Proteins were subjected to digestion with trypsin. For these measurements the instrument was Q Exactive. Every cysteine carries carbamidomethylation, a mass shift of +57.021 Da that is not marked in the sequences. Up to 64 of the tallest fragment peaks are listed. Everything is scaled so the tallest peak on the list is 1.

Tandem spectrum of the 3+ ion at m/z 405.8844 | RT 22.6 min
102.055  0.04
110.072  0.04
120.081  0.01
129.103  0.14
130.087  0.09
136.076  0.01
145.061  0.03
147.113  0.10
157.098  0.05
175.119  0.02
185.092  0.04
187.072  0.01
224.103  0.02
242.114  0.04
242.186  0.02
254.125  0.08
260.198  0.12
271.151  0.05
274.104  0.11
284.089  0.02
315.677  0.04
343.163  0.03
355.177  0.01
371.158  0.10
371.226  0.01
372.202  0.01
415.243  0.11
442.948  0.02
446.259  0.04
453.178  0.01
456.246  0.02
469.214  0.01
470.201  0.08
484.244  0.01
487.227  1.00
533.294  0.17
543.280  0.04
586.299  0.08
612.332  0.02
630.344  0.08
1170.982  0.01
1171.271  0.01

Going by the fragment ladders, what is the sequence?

The 3+ precursor at m/z 405.8844 corresponds to a neutral mass of 1214.631 Da.

Here is the y series, read from the C-terminus and starting from water plus a proton (19.018):
y1 147.113: +128.095 = K
y2 260.198: +113.085 = L/I
y? 446.259: +186.061 = possibly W, or A + D, or E + G
y? 533.294: +87.035 = S
y? 630.344: +97.050 = P
Subtract the last y ion from the whole peptide (MH+): 585.29 = unidentified residues

b ladder as read from the N-terminus, with a proton (1.007) as the base:
b2 271.151: +270.144 = possibly N + R
b3 372.202: +101.051 = T
b4 487.227: +115.025 = D
b5 586.299: +99.072 = V

Putting the steps together: [270.144]TDVPS[186.061]LK. This is not a full sequence. Any L could be I.

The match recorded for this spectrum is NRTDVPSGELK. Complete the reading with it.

- NR: calculated 270.144, observed 270.144
- GE: calculated 186.064, observed 186.061
Calculated mass 1214.626 Da; observed 1214.631 Da.

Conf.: secure
Annotated peaks: 102.055 [Imm-E] | 129.103 [y1-H2O+] | 130.087 [y1-NH3+] | 145.061 [SG internal] | 147.113 [y1+] | 157.098 [PS-CO internal] | 185.092 [PS internal] | 187.072 [GE internal] | 224.103 [PSG-H2O internal] | 242.114 [PSG internal] | 242.186 [y2-H2O+] | 254.125 [b2-NH3+] | 260.198 [y2+] | 271.151 [b2+] | 274.104 [SGE internal] | 315.677 [y6++] | 355.177 [b3-NH3+] | 371.158 [PSGE internal] | 371.226 [y3-H2O+] | 372.202 [b3+] | 446.259 [y4+] | 469.214 [b4-H2O+] | 470.201 [b4-NH3+] | 484.244 [PSGEL internal] | 487.227 [b4+] | 533.294 [y5+] | 586.299 [b5+] | 612.332 [y6-H2O+] | 630.344 [y6+]